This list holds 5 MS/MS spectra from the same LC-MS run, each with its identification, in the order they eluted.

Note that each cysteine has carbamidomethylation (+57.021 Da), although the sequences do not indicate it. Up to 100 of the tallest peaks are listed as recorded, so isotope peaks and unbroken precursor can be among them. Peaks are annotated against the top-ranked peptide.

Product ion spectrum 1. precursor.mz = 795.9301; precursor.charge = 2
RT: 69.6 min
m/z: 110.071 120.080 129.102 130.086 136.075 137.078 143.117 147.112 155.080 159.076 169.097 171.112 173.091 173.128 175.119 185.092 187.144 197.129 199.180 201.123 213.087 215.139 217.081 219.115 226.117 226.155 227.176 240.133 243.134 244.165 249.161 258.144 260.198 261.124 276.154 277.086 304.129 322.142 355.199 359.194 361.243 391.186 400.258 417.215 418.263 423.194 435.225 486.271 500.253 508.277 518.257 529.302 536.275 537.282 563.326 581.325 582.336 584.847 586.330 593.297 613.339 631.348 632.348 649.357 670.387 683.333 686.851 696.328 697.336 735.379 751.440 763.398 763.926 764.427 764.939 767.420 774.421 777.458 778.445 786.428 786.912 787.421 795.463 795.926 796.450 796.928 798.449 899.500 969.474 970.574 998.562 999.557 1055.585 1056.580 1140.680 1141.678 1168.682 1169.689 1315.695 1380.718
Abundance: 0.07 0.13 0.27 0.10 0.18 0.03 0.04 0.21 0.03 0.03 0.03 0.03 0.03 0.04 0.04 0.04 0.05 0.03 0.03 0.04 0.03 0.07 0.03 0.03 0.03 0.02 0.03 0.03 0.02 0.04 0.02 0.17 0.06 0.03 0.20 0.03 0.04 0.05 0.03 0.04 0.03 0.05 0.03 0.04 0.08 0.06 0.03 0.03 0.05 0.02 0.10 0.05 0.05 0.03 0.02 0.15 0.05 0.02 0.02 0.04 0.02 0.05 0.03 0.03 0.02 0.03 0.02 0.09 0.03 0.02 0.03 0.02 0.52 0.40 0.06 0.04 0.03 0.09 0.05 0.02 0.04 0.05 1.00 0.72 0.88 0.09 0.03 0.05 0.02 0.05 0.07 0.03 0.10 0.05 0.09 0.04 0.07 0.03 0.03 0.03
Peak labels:
147.112 → y1
276.154 → y2
423.194 → y3
536.275 → y4
593.297 → y5
486.271 → b4
670.387 → b6
798.449 → b8
899.500 → b9
998.562 → b10
1055.585 → b11
1168.682 → b12
584.847 → b12²⁺
1315.695 → b13
129.102 → y1-H2O
130.086 → y1-NH3
258.144 → y2-H2O
359.194 → y3-CH4SO
518.257 → y4-H2O
529.302 → y5-CH4SO
582.336 → b5-NH3
355.199 → b7-H2O²⁺
649.357 → b13-H2O²⁺
970.574 → a10
1140.680 → a12
763.926 → p-CH4SO²⁺
786.912 → p-H2O²⁺
787.421 → p-NH3²⁺
795.926 → p²⁺
417.215 → internal-VGIM(ox)
537.282 → y4+i
764.427 → p-CH4SO²⁺+i
999.557 → b10+i
1056.580 → b11+i
1141.678 → a12+i
1169.689 → b12+i
Sequence: SRLELAGATVGIM(ox)EK (prob. 98%)

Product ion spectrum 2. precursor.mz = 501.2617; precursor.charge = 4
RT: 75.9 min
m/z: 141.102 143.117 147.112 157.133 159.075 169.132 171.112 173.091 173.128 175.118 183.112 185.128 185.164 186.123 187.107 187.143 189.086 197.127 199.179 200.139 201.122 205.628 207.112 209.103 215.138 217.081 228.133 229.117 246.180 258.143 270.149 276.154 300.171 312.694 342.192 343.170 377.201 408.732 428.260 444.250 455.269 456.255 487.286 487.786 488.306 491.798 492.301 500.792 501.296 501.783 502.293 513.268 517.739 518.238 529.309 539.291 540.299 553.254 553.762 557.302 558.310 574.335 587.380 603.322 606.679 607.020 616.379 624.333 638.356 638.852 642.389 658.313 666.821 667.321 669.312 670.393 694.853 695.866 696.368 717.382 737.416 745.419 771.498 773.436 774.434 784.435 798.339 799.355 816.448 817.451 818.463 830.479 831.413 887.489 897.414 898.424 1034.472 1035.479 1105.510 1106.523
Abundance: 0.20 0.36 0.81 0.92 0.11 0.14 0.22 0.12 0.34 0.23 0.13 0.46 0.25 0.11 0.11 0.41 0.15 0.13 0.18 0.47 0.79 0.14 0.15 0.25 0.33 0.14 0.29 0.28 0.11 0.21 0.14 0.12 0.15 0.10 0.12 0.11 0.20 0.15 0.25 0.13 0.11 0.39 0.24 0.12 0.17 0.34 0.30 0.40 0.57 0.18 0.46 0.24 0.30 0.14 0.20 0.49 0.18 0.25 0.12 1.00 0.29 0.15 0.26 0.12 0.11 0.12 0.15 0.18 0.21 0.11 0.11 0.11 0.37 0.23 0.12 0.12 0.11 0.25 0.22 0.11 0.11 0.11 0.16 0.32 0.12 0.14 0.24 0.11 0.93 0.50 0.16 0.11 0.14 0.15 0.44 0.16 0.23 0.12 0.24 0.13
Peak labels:
147.112 → y1
276.154 → y2
377.201 → y3
669.312 → y5
897.414 → y7
1034.472 → y8
517.739 → y8²⁺
1105.510 → y9
553.254 → y9²⁺
666.821 → y11²⁺
343.170 → b3
456.255 → b4
557.302 → b5
784.435 → b7
258.143 → y2-H2O
658.313 → y11-NH3²⁺
539.291 → b5-H2O
270.149 → b5-H2O²⁺
428.260 → a4
529.309 → a5
518.238 → y8²⁺+i
540.299 → b5-H2O+i
558.310 → b5+i
667.321 → y11²⁺+i
898.424 → y7+i
1035.479 → y8+i
1106.523 → y9+i
Sequence: Q(deam)RGITINIAHVEYETEK (prob. 90%)

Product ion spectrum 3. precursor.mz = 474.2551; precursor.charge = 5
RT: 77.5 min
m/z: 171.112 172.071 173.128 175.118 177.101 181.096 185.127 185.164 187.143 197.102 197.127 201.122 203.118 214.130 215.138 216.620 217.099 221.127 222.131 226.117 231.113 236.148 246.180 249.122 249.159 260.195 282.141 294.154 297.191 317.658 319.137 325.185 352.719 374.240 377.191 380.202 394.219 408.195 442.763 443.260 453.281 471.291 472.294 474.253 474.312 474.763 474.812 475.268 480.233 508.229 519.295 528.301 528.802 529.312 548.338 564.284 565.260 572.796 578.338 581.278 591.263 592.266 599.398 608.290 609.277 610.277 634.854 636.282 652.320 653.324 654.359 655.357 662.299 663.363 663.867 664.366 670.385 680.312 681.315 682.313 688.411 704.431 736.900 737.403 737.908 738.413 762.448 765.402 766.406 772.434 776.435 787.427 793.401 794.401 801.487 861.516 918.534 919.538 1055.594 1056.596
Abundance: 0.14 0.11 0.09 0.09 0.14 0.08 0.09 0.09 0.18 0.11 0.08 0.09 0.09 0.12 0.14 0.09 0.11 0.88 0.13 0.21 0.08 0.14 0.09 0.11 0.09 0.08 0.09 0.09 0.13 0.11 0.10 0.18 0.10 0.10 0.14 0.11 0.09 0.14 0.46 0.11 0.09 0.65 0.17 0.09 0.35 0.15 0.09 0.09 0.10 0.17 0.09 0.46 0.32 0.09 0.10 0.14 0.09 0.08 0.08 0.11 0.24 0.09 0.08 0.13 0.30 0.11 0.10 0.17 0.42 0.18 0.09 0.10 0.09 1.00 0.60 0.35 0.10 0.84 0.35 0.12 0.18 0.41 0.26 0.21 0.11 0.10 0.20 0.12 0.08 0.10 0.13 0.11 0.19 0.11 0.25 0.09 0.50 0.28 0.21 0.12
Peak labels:
246.180 → y2
374.240 → y4
471.291 → y5
236.148 → y5²⁺
762.448 → y7
861.516 → y8
918.534 → y9
1055.594 → y10
528.301 → y10²⁺
634.854 → y12²⁺
663.363 → y13²⁺
736.900 → y14²⁺
787.427 → y15²⁺
214.130 → b2
377.191 → b3
508.229 → b4
609.277 → b5
680.312 → b6
793.401 → b7
197.102 → b2-NH3
591.263 → b5-H2O
662.299 → b6-H2O
480.233 → a4
652.320 → a6
765.402 → a7
171.112 → internal-AV
172.071 → internal-GN
185.127 → internal-AL
187.143 → internal-LT-CO
197.127 → internal-LT-H2O
215.138 → internal-LT
221.127 → internal-TF-CO
226.117 → internal-PGA
231.113 → internal-TF-H2O
249.122 → internal-TF
294.154 → internal-VHG
319.137 → internal-FGN
325.185 → internal-PGAV
408.195 → internal-GNVH
222.131 → internal-TF-CO+i
472.294 → y5+i
528.802 → y10²⁺+i
592.266 → b5-H2O+i
610.277 → b5+i
653.324 → a6+i
663.867 → y13²⁺+i
664.366 → y13²⁺+2i
681.315 → b6+i
682.313 → b6+2i
737.403 → y14²⁺+i
737.908 → y14²⁺+2i
738.413 → y14²⁺+3i
766.406 → a7+i
794.401 → b7+i
919.538 → y9+i
1056.596 → y10+i
Sequence: GRYMTALTFGNVHGVYKPGAVK isolated at M+1 (prob. 99%)

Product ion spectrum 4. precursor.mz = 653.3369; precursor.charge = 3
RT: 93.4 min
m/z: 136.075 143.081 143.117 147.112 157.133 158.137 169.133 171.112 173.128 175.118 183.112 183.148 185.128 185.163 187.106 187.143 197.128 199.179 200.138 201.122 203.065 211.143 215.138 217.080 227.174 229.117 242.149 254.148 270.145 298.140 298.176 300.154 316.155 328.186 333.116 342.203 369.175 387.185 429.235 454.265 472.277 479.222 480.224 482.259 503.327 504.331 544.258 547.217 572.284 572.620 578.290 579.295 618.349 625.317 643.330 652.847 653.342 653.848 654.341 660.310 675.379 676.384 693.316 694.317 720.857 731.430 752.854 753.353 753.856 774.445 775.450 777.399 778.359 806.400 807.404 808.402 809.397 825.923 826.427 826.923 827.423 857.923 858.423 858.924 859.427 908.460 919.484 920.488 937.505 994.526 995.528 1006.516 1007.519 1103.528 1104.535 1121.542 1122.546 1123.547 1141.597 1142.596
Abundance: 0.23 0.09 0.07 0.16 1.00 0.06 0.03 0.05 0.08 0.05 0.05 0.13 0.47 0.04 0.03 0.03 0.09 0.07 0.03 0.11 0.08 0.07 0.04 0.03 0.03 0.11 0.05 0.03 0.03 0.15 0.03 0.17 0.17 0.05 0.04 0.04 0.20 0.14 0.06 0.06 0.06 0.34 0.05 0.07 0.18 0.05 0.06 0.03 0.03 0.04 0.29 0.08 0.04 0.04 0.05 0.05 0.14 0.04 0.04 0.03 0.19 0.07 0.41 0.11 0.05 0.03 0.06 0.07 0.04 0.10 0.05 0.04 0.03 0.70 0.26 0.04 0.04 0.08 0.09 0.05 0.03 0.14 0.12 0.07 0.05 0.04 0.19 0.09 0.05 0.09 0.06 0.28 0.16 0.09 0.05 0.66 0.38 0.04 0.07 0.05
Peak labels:
147.112 → y1
503.327 → y4
618.349 → y5
675.379 → y6
774.445 → y7
937.505 → y8
994.526 → y9
1141.597 → y10
752.854 → y13²⁺
809.397 → y14²⁺
857.923 → y15²⁺
572.284 → y15³⁺
143.081 → b2
242.149 → b3
720.857 → y13-CH4SO²⁺
777.399 → y14-CH4SO²⁺
825.923 → y15-CH4SO²⁺
136.075 → Y immonium
504.331 → y4+i
572.620 → y15³⁺+i
676.384 → y6+i
753.353 → y13²⁺+i
753.856 → y13²⁺+2i
775.450 → y7+i
826.427 → y15-CH4SO²⁺+i
826.923 → y15-CH4SO²⁺+2i
827.423 → y15-CH4SO²⁺+3i
858.423 → y15²⁺+i
858.924 → y15²⁺+2i
859.427 → y15²⁺+3i
995.528 → y9+i
1142.596 → y10+i
Sequence: AAVPLSEM(ox)FGYVGDLRSK isolated at M+2 (prob. 99%)

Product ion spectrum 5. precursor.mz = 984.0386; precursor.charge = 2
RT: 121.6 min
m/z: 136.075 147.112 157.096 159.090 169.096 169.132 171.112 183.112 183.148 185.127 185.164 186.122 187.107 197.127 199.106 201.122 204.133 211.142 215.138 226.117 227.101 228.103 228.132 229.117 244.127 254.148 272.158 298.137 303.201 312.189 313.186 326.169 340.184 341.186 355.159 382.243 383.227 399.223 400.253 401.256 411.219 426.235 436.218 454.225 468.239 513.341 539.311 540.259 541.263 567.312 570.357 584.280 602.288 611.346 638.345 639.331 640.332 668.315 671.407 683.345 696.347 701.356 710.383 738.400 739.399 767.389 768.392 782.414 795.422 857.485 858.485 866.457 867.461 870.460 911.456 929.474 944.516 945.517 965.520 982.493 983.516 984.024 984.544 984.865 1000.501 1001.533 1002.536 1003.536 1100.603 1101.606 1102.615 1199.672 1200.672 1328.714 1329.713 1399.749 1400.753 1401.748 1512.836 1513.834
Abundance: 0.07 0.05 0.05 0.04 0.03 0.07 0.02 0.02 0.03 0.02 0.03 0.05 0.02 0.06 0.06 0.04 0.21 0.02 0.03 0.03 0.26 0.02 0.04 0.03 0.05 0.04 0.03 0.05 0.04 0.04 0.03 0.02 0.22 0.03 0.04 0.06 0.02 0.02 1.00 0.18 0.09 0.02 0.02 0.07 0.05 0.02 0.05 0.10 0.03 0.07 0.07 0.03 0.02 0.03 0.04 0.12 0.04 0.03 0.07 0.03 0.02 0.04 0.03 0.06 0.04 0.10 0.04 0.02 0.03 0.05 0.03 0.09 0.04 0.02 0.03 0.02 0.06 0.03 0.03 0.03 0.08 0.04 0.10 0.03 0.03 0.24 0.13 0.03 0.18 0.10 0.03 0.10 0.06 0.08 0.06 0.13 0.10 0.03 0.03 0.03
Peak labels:
147.112 → y1
204.133 → y2
303.201 → y3
400.253 → y4
513.341 → y5
570.357 → y6
671.407 → y7
857.485 → y8
944.516 → y9
1001.533 → y10
1100.603 → y11
1199.672 → y12
1328.714 → y13
1399.749 → y14
1512.836 → y15
157.096 → b2
228.132 → b3
454.225 → b5
567.312 → b6
638.345 → b7
767.389 → b8
866.457 → b9
965.520 → b10
186.122 → y2-H2O
187.107 → y2-NH3
382.243 → y4-H2O
383.227 → y4-NH3
436.218 → b5-H2O
426.235 → a5
739.399 → a8
169.096 → internal-AP
169.132 → internal-PV-CO
171.112 → internal-GI
183.148 → internal-IP-CO
185.127 → internal-IA
197.127 → internal-PV
199.106 → internal-PE-CO
201.122 → internal-EV-CO
211.142 → internal-IP
226.117 → internal-GAP
227.101 → internal-PE
229.117 → internal-EV
244.127 → internal-VGS
254.148 → internal-PVG
272.158 → internal-TGI
298.137 → internal-APE
340.184 → internal-PEI
355.159 → internal-GAPE
399.223 → internal-AEVV
411.219 → internal-APEI
540.259 → internal-PEIAE
639.331 → internal-PEIAEV
159.090 → W immonium
228.103 → internal-PE+i
341.186 → internal-PEI+i
401.256 → y4+i
541.263 → internal-PEIAE+i
640.332 → internal-PEIAEV+i
768.392 → b8+i
858.485 → y8+i
867.461 → b9+i
945.517 → y9+i
1002.536 → y10+i
1003.536 → y10+2i
1101.606 → y11+i
1102.615 → y11+2i
1200.672 → y12+i
1329.713 → y13+i
1400.753 → y14+i
1401.748 → y14+2i
1513.834 → y15+i
Sequence: VGAPEIAEVVGSWTGIPVGK isolated at M+1 (prob. 99%)

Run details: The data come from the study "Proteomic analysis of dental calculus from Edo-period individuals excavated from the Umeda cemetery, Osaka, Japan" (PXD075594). Conditions of this sample: organism: Homo sapiens; material: dental calculus (archaeological). The digesting enzyme was trypsin. MS/MS on Q Exactive Plus, fragmentation by HCD.